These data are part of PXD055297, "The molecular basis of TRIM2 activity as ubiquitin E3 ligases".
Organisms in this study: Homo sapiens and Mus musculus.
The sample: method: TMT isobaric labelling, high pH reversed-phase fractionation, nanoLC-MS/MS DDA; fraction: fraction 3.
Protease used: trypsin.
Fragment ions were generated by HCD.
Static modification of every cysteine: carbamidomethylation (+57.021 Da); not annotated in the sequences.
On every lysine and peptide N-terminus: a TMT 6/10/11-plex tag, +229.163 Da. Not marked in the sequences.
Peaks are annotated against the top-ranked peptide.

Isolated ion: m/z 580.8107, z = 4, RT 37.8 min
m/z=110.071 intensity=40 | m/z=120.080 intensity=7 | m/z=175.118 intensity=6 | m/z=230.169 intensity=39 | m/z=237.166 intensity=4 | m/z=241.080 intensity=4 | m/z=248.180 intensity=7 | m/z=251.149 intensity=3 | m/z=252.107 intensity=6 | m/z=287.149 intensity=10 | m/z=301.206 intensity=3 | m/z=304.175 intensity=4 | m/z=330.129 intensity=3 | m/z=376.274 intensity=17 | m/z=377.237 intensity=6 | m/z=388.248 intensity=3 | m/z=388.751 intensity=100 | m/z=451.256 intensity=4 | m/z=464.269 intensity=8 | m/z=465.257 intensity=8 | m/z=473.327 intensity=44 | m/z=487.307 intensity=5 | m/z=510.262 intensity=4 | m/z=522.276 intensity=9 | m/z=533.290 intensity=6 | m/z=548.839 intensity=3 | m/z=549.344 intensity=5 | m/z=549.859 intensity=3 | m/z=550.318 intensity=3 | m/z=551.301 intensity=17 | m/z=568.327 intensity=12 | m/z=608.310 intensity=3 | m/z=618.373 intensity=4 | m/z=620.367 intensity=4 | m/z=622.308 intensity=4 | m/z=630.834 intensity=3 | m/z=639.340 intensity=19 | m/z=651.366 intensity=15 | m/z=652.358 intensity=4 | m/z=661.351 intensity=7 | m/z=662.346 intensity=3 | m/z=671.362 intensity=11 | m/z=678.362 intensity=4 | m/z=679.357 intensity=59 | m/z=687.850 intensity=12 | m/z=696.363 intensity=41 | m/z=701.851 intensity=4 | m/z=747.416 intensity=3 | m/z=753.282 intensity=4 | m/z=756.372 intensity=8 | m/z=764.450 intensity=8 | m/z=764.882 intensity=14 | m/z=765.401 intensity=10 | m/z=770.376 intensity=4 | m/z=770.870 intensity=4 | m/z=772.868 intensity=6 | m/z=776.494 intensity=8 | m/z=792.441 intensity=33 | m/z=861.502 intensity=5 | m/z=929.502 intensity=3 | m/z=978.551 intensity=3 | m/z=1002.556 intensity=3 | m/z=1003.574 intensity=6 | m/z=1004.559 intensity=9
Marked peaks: 376.274 [y1 +K], 473.327 [y2 +P], 237.166 [y2(2+)], 776.494 [y4 +FR], 388.751 [y4(2+)], 978.551 [y6 +SD], 639.340 [y9(2+) +NGQ], 696.363 [y10(2+) +N], 510.262 [y11(3+) +H], 377.237 [b1 +F], 464.269 [b2 +S], 551.301 [b3 +S], 679.357 [b4 +Q], 792.441 [b5 +I], 929.502 [b6 +H], 465.257 [b6(2+)], 522.276 [b7(2+) +N], 772.868 [b12(2+)], 630.834 [y9-NH3(2+)], 687.850 [y10-NH3(2+)], 756.372 [y11-NH3(2+)], 533.290 [b3-H2O], 661.351 [b4-H2O], 651.366 [a4], 764.450 [a5], 251.149 [int(IH)], 252.107 [int(HN)], 304.175 [int(FR)], 110.071 [H immonium], 120.080 [F immonium], 230.169 [tag ion]
Proposed peptide: FSSQIHNNGQSDFRPK [almost certain, 99%]
Modifications: only the fixed ones
Calculated mass: 2319.2126 Da
Intensity explained: 76%
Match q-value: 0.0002